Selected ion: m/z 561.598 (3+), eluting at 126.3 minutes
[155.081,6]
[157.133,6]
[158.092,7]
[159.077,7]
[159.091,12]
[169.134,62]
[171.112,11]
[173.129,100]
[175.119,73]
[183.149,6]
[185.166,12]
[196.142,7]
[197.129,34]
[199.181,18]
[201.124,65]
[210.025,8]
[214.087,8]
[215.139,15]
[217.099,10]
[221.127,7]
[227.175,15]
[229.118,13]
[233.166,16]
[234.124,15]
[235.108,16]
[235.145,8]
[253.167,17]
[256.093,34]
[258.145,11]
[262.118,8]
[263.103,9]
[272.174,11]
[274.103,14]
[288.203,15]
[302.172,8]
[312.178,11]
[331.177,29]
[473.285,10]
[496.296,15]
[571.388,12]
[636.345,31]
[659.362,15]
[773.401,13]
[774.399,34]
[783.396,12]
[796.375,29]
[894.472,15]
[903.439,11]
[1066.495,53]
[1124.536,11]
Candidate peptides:
1) ASDFPVYEDYAIHR (confidence 99%)
Mods: none | Formula: C77H107N19O24 | Theoretical neutral mass: 1681.7736 Da | Intensity explained: 28% | Bond coverage: 9 of 13 | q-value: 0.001 | Observed mass: 1681.772 Da
Identified fragments: 158.092 (y1-17) | 159.077 (b2) | 175.119 (y1) | 256.093 (b3-18) | 274.103 (b3) | 312.178 (y2) | 496.296 (y4) | 659.362 (y5) | 774.399 (y6) | 903.439 (y7) | 1066.495 (y8)

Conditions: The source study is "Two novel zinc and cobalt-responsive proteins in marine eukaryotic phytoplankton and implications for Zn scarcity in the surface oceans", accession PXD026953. The sample: organism: Thalassiosira pseudonana; strain: CCMP1335; material: whole cells; treatment: cobalt added (no zinc); time: log phase; medium: EDTA-buffered trace metal seawater medium. Protease for the digest: trypsin. Analysis was carried out on Q Exactive.